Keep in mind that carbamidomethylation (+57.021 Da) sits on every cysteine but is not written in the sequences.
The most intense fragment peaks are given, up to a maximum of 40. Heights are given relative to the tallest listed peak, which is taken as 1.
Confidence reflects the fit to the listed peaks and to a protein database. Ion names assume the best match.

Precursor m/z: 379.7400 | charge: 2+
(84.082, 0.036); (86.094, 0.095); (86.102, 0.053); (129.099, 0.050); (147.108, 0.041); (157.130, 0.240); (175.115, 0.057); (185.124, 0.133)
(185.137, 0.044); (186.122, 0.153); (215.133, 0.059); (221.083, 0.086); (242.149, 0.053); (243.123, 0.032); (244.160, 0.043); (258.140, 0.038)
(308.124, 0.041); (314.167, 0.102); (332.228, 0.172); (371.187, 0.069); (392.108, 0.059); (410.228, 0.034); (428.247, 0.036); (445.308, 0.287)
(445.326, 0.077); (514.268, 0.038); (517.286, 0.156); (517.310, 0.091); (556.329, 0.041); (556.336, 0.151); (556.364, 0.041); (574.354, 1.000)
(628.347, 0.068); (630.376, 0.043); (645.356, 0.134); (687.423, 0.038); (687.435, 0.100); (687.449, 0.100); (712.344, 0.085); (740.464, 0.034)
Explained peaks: 332.228 y(3) +GKK; 445.308 y(4) +I; 574.354 y(5) +E; 687.435 y(6) +L; 185.124 b(2) +AL; 314.167 b(3) +E; 556.336 y(5)-H2O; 157.130 a(2); 186.122 int(GK); 428.247 int(EIGK); 86.094 imm. L/I
Top hit: ALEIGKK
Conf.: strong, 95%
Not ruled out: n/a
Theoretical neutral mass: 757.4698 Da; Precursor mass error: -5.7 ppm; Matched intensity: 59%; Bonds covered: 4 of 6; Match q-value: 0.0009; Order taken from the database: G5-K7

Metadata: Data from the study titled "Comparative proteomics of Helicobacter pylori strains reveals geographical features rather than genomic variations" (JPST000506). Recorded for this sample: organism: Helicobacter pylori. Proteins were cut into peptides with trypsin.